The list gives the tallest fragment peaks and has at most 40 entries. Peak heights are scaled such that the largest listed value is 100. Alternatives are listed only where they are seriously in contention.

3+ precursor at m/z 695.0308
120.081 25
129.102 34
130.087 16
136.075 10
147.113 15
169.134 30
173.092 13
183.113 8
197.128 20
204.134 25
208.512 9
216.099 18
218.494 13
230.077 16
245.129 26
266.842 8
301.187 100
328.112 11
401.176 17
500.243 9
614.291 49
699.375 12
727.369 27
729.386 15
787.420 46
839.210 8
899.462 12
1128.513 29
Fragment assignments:
129.10 → y1-H2O
130.09 → y1-NH3
147.11 → y1
169.13 → VP-CO internal
173.09 → TA internal
197.13 → VP internal
204.13 → y2
216.10 → NT internal
230.08 → ND internal
301.19 → y3
401.18 → b3
500.24 → b4
614.29 → b5
699.38 → a6
727.37 → b6
729.39 → y7
899.46 → b8
1128.51 → b10
Best candidate: REDVNITANDLLNTNVPGK - confident
Modified residues: none; Precursor error: +0.0 ppm; Matched intensity: 73%; Cleavages seen: 10 of 18; Precursor neutral mass: 2082.071 Da; Residues whose order the peaks leave open: R1-D3, T7-A8, N9-D10, N13-V16

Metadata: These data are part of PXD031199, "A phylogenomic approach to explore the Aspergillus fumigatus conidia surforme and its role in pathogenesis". The sample: material: conidial surface peptides (trypsin shaving); medium: potato dextrose agar. Protein cleavage by trypsin. Source instrument: Q Exactive HF.